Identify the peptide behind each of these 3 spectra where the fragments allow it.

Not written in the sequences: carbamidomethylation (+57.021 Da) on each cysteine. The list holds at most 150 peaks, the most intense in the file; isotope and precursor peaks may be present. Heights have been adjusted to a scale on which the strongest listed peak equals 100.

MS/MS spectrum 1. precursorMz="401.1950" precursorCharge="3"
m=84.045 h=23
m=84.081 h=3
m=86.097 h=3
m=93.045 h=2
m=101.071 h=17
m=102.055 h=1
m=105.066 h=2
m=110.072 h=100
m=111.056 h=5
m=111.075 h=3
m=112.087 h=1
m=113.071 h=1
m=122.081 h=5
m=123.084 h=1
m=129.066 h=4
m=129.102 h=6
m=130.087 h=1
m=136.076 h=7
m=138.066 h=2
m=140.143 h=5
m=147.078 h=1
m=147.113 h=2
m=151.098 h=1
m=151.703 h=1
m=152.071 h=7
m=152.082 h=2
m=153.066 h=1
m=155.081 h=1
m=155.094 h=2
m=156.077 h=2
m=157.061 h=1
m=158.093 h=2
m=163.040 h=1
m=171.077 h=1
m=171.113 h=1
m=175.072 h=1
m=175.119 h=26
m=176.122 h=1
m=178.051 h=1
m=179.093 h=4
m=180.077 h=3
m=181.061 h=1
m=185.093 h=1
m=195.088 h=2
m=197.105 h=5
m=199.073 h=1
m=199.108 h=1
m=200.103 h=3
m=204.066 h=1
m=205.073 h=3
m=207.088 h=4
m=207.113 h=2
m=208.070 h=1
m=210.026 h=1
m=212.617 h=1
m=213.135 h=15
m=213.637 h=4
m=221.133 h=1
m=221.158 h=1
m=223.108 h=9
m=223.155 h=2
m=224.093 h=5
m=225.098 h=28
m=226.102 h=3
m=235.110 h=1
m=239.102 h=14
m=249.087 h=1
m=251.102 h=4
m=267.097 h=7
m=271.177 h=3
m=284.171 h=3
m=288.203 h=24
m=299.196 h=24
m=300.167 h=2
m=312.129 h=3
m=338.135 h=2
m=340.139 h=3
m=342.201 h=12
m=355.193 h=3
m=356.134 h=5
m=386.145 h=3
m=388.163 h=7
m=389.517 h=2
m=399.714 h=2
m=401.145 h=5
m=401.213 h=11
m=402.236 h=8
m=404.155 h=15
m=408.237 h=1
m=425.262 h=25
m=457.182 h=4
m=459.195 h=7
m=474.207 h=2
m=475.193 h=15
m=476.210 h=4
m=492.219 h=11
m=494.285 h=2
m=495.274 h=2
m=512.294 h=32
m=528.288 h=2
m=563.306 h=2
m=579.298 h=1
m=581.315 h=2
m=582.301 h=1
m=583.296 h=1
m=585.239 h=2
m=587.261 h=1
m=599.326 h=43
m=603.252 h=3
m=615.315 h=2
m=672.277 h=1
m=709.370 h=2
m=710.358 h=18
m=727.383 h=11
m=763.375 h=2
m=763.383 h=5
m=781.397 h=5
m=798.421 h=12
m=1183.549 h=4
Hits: none found

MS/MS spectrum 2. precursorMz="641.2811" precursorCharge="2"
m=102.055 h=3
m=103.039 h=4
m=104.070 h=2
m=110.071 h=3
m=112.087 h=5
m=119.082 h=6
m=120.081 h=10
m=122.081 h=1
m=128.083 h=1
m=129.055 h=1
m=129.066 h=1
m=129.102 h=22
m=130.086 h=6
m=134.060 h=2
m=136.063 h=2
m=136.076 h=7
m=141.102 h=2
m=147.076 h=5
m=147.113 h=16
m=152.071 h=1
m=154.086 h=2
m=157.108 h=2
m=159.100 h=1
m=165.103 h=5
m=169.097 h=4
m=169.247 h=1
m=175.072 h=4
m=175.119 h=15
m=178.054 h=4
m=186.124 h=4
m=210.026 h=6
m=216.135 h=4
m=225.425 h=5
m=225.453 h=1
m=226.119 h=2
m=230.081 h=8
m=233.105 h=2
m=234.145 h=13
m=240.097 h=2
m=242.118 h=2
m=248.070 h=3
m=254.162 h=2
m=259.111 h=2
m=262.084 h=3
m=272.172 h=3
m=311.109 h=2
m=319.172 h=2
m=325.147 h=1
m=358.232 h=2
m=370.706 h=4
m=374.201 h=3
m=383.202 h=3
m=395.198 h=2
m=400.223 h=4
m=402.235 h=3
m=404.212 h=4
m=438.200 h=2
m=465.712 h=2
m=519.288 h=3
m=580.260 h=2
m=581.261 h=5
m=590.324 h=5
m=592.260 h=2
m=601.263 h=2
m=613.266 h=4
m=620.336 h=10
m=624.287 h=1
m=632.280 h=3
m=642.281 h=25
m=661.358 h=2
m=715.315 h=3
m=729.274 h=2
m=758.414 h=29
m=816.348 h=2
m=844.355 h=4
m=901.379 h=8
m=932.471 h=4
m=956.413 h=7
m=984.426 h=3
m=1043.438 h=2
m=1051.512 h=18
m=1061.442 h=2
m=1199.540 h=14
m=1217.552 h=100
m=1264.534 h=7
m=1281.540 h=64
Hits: {"RPEW[+31.9898]NEGM[+15.9949]SK": "low"}
Matched peaks: y1-H2O at 129.102 | y1 at 147.113 | y2 at 234.145 | b7 at 901.379 | y1-NH3 at 130.086 | R-NH3 immonium at 112.087 | y2-H2O at 216.135 | b6 at 844.355 | b3 at 383.202 | b5 at 715.315 | prec-H2O 2+ at 632.280 | y4-CH4SO at 374.201 | E immonium at 102.055 | y4 at 438.200 | b2 at 254.162 | b4 at 601.263

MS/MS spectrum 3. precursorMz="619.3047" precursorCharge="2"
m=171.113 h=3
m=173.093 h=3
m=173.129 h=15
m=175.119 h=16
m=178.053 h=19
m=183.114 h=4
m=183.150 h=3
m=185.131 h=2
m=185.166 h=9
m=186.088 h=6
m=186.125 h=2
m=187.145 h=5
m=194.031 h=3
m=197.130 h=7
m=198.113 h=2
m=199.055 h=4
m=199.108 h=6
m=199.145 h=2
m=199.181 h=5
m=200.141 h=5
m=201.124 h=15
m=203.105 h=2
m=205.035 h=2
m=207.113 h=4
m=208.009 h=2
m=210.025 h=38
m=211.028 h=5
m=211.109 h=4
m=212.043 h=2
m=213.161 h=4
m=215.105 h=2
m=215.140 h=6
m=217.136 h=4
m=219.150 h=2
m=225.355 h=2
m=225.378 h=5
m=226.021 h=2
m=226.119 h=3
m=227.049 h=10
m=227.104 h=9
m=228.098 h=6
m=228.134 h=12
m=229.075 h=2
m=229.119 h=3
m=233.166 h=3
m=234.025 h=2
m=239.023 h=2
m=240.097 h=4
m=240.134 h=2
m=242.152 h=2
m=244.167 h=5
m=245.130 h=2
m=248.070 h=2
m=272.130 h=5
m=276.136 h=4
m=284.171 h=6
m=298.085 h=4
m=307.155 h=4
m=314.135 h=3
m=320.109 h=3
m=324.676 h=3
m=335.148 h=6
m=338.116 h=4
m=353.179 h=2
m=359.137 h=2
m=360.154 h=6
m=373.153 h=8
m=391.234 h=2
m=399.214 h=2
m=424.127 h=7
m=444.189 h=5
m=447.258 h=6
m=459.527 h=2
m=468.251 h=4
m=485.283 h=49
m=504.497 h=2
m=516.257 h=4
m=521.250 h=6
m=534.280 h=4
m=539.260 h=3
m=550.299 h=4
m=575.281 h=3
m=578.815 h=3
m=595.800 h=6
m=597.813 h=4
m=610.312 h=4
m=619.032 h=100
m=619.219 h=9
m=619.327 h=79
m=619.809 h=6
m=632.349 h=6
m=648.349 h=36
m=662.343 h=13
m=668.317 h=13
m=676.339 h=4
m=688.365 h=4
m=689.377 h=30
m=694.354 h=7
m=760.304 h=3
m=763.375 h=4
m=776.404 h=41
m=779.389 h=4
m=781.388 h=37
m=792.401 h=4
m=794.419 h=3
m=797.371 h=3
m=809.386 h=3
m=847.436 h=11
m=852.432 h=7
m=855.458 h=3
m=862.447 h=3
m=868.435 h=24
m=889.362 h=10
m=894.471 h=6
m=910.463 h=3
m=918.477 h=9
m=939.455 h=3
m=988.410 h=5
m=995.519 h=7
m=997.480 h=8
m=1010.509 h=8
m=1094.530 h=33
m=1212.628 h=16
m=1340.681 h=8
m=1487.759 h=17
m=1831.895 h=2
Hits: {"AAPESIFSCVR picked at isotope +1": "very high"}
Chemical formula: C53H85N15O17S | Calculated mass: 1235.5969 Da | Stretches of unproven order: S5-I6, S8-V10
Matched peaks: y9 at 1094.530 | y7 at 868.435 | y1 at 175.119 | y5 at 668.317 | y8 at 997.480 | y4 at 521.250 | y9-NH3 2+ at 539.260 | b3 at 240.134

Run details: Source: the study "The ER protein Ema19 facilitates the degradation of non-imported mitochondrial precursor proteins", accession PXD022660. The study's record names Chlamydomonas reinhardtii and Saccharomyces cerevisiae. Protease for the digest: trypsin. Mass spectrometer used: Q Exactive HF. Charge deconvolution was applied to those fragments whose charge was readable.